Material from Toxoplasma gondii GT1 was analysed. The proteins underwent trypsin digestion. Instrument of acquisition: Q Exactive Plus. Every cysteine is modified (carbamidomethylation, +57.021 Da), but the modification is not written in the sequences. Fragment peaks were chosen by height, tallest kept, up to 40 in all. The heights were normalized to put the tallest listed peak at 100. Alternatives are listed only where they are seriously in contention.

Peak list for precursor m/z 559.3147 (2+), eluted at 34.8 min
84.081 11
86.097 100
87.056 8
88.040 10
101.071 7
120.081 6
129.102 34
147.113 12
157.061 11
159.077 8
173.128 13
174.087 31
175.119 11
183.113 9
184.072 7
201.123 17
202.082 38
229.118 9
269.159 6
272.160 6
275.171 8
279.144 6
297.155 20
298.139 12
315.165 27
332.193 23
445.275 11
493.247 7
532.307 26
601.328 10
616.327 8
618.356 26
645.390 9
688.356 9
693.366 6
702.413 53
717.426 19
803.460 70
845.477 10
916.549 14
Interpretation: NSLTGLSIGGAK
Conf.: firm
Modified residues: none
Elemental formula: C47H84N14O17
Calculated monoisotopic mass: 1116.6139 Da
Backbone bonds with an ion: 9 of 11
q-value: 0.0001
From protein: glutamate dehydrogenase (NADP(+)) (TGGT1_293180, S7VXB8)
Location: 242-253
Organism: Toxoplasma gondii
Measured neutral mass: 1116.615 Da
Labelled peaks: [(147.113, "y(1)"), (275.171, "y(3)"), (332.193, "y(4)"), (445.275, "y(5)"), (532.307, "y(6)"), (645.390, "y(7)"), (702.413, "y(8)"), (803.460, "y(9)"), (916.549, "y(10)"), (202.082, "b(2)"), (315.165, "b(3)"), (129.102, "y(1)-H2O"), (201.123, "y(2)-NH3"), (184.072, "b(2)-H2O"), (297.155, "b(3)-H2O"), (298.139, "b(3)-NH3"), (87.056, "a(1)"), (174.087, "a(2)"), (159.077, "int. TG"), (272.160, "int. LTG"), (84.081, "Imm-K-NH3"), (86.097, "Imm-L/I")]